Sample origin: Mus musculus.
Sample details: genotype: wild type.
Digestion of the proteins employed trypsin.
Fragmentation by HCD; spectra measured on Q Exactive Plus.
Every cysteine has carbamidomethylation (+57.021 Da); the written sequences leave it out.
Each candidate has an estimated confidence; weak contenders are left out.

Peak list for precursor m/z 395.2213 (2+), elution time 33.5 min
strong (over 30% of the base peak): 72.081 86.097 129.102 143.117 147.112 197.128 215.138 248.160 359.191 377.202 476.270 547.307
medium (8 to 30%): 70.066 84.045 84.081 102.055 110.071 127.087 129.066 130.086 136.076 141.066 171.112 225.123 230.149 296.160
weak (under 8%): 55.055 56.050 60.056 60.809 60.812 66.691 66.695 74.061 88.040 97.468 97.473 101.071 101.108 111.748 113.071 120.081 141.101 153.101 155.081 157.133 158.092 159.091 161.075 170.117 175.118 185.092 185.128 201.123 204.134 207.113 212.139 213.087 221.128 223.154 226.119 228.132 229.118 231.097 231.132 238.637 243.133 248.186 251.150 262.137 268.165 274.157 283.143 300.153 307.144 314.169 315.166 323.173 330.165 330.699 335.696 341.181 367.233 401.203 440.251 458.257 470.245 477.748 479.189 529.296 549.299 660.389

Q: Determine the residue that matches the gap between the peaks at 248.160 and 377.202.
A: The gap equals 129.042 and corresponds to glutamate (E), which has a residue mass of 129.043.

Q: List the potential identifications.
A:
1. ELAVETK [99%]

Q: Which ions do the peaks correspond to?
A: 72.081 is imm. V; 74.061 is imm. T; 84.045 is imm. E-H2O; 84.081 is imm. K-NH3; 86.097 is imm. L/I; 101.108 is imm. K; 102.055 is a1; 129.102 is y1-H2O; 130.086 is y1-NH3; 143.117 is int AV-CO; 147.112 is y1; 157.133 is int LA-CO; 171.112 is int AV; 185.128 is int LA; 201.123 is int VE-CO; 213.087 is int ET-H2O; 215.138 is a2; 225.123 is b2-H2O; 229.118 is int VE; 230.149 is y2-H2O; 231.097 is int ET; 231.132 is y2-NH3; 238.637 is y4²⁺; 243.133 is b2; 248.160 is y2; 274.157 is y5²⁺; 296.160 is b3-H2O; 300.153 is int AVE; 314.169 is b3; 330.165 is int VET; 330.699 is y6²⁺; 359.191 is y3-H2O; 377.202 is y3; 401.203 is int AVET; 458.257 is y4-H2O; 476.270 is y4; 529.296 is y5-H2O; 547.307 is y5; 660.389 is y6